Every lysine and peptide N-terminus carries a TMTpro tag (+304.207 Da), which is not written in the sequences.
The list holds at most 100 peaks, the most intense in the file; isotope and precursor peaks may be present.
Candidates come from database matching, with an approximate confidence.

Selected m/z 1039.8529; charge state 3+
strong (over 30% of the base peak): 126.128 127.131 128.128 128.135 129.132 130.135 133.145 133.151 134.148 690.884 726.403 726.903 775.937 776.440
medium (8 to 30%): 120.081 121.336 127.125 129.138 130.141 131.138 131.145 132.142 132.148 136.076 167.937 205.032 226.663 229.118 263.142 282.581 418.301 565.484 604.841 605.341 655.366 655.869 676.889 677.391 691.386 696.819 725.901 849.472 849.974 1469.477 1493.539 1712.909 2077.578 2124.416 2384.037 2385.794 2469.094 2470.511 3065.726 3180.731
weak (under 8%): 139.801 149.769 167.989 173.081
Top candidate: DKPSGDTAAVFEEGGDVDDLLDMI (90%)
Mods: only the fixed ones
Elemental formula: C122[13C]14H215N27[15N]4O49S
Monoisotopic mass: 3116.5357 Da
Precursor mass error: +0.4 ppm
Protein's organism: Homo sapiens
What each peak is:
ion	m/z
imm(F)	120.081
reporter ion	126.128
reporter ion	127.125
reporter ion	127.131
reporter ion	128.128
reporter ion	128.135
reporter ion	129.132
reporter ion	129.138
reporter ion	130.135
reporter ion	130.141
reporter ion	131.138
reporter ion	131.145
reporter ion	132.142
reporter ion	132.148
reporter ion	133.145
reporter ion	133.151
reporter ion	134.148
int DL	229.118
y2	263.142
b6++	604.841
b6++ M+1	605.341
b7++	655.366
b7++ M+1	655.869
b8++	690.884
b8++ M+1	691.386
b9++	726.403
b9++ M+1	726.903
b10++	775.937
b10++ M+1	776.440
b11++	849.472
b11++ M+1	849.974

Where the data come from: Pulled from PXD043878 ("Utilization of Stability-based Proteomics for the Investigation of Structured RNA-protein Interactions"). The sample analysed here came from Homo sapiens. The sample: strain: LNCaP; material: nuclear lysate. The digesting enzyme was trypsin. The spectra come from Orbitrap Exploris 480, and fragmentation was by HCD.